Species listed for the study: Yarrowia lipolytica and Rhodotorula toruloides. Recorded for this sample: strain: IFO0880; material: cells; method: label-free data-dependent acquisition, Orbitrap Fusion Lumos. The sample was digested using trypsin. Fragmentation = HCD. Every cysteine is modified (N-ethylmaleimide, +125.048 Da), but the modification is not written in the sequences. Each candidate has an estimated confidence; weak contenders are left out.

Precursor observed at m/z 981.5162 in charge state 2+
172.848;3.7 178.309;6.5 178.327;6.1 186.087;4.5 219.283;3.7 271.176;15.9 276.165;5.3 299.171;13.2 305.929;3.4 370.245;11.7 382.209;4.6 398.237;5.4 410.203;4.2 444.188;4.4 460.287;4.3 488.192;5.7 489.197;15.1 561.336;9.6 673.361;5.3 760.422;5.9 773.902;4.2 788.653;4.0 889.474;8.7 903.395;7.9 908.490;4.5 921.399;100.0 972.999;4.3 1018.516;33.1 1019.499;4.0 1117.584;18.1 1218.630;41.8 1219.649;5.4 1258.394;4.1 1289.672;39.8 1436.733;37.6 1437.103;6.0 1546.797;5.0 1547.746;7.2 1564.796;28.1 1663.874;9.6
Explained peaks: {"186.087": "b3", "271.176": "a4", "276.165": "y2", "299.171": "b4", "370.245": "a5", "398.237": "b5", "460.287": "y4", "561.336": "y5", "673.361": "b7", "760.422": "y7", "773.902": "y14-H2O(2+)", "889.474": "y8", "908.490": "y17-H2O(2+)", "972.999": "precursor-NH3(2+)", "1018.516": "y9", "1117.584": "y10", "1218.630": "y11", "1289.672": "y12", "1436.733": "y13", "1546.797": "y14-H2O", "1564.796": "y14", "1663.874": "y15"}
Top candidate: GAGIVQFATVEEAQTAITR
Conf.: 0.99
Modified residues: none | Formula: C85H140N24O29 | Calculated monoisotopic mass: 1961.0218 Da | Mass error: -2.0 ppm | Measured neutral mass: 1961.018 Da | Stretches of unproven order: G1-G3, A13-Q14, A16-I17, T18-R19